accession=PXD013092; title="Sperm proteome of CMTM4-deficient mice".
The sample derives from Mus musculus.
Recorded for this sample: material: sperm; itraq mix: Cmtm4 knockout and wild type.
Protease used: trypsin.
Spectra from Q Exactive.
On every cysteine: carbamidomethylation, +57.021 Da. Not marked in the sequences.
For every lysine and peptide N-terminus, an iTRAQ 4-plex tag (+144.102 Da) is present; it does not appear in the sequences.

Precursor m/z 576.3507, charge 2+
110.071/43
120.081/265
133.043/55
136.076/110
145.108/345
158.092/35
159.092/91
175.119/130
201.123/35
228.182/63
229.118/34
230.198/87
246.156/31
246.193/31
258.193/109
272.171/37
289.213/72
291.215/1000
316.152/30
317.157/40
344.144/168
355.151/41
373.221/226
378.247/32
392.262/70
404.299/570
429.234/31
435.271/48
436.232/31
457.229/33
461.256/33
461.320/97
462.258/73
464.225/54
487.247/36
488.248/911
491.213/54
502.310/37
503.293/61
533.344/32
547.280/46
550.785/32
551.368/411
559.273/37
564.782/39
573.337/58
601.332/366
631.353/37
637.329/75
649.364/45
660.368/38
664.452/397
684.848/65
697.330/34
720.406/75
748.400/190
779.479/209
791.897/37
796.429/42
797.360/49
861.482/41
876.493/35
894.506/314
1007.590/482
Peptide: LDDLFLK
Probability correct: 99%
Alternatives: none found
Bonds covered: 6 of 6
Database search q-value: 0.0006
Protein match: Leucine-rich PPR motif-containing protein, mitochondrial (Lrpprc, Q6PB66)
Position in protein: 1349-1355
Protein's organism: Mus musculus
Neutral mass: 1150.687 Da
Order taken from the database: none
Assigned peaks:
291.215 y1
488.248 b3
404.299 y2
551.368 y3
664.452 y4
601.332 b4
145.108 cleaved tag
894.506 y6
120.081 immonium F
373.221 b2
779.479 y5
748.400 b5
344.144 internal DDL
258.193 b1
230.198 a1
720.406 a5
573.337 a4
491.213 internal DDLF
861.482 b6
201.123 internal DL-CO
876.493 y6-H2O
229.118 internal DL